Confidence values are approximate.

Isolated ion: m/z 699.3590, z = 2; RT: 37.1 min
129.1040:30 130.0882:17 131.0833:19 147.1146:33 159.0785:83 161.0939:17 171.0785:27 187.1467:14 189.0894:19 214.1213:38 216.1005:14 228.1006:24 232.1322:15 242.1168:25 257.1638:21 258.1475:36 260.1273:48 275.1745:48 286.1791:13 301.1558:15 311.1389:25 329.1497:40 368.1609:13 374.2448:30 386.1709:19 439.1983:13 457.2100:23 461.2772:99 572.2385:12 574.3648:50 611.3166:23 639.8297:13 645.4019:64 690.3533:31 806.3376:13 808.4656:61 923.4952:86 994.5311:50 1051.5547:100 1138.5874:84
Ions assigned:
- y1, 147.1146
- y2, 275.1745
- y3, 374.2448
- y4, 461.2772
- y5, 574.3648
- y6, 645.4019
- y7, 808.4656
- y8, 923.4952
- y9, 994.5311
- y10, 1051.5547
- y11, 1138.5874
- b2, 159.0785
- b3, 260.1273
- y1-H2O, 129.1040
- y1-NH3, 130.0882
- y2-H2O, 257.1638
- y2-NH3, 258.1475
- y12-H2O^2, 611.3166
- y13-H2O^2, 639.8297
- b3-H2O, 242.1168
- b4-H2O, 329.1497
- b5-H2O, 386.1709
- b6-H2O, 457.2100
- b7-H2O, 572.2385
- b9-H2O, 806.3376
- a2, 131.0833
- a3, 232.1322
- precursor-H2O^2, 690.3533
- internal-TS-CO, 161.0939
- internal-TS-H2O, 171.0785
- internal-TS, 189.0894
- internal-SGA, 216.1005
Peptide matches:
1) TGTSGADYALSVQK, very high
Modifications: none
Chemical formula: C59H96N16O23
Calculated monoisotopic mass: 1396.6834 Da
Bond coverage: 12 of 13
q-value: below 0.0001

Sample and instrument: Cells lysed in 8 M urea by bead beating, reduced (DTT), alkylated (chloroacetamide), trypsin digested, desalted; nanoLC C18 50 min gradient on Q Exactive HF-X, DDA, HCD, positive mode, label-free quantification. The sample: material: bacterial cells; medium: meat simulation medium; time: exponential growth phase. The sample was digested using trypsin. Note that the data were acquired on Q Exactive HF-X with HCD fragmentation.